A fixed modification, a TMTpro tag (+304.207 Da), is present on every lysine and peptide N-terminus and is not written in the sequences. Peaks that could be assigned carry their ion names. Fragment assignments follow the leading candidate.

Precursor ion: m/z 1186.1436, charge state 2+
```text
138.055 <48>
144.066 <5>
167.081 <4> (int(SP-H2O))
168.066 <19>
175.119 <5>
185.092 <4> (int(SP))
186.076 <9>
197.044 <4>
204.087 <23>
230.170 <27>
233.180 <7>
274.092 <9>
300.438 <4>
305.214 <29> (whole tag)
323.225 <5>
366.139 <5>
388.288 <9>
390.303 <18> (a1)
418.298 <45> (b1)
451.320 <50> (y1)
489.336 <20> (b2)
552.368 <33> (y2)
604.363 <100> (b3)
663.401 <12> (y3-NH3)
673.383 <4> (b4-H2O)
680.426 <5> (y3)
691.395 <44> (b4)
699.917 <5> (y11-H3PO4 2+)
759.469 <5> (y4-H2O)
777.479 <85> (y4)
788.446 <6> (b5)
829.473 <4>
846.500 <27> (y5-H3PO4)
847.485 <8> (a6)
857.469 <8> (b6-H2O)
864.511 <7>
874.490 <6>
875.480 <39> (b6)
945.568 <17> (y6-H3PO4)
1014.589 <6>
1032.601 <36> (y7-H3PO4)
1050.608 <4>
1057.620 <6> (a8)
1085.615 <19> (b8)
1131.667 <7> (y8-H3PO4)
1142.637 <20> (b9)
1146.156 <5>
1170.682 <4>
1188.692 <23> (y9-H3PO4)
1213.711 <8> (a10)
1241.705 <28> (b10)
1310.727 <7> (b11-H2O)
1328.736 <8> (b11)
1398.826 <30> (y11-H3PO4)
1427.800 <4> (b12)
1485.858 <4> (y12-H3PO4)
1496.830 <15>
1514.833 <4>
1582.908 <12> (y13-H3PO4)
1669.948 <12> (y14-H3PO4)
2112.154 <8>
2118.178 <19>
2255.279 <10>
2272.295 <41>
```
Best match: LADSPSPLGVSVS(ph)PQTK
Confidence: 99%
Mods: phosphorylation on S13 | Monoisotopic mass: 2370.2693 Da | Bond coverage: 15 of 16 | Protein match: Nascent polypeptide-associated complex subunit alpha, muscle-specific form (NACA, E9PAV3) | Protein's organism: Homo sapiens | Order not shown by the fragments: P7-L8

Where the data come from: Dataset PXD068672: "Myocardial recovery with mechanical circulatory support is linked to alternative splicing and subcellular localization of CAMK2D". The specimen is from Homo sapiens. The sample: material: left ventricular myocardium. Enzyme: trypsin. MS instrument: Q Exactive HF-X. Charge deconvolution was applied to those fragments whose charge was readable.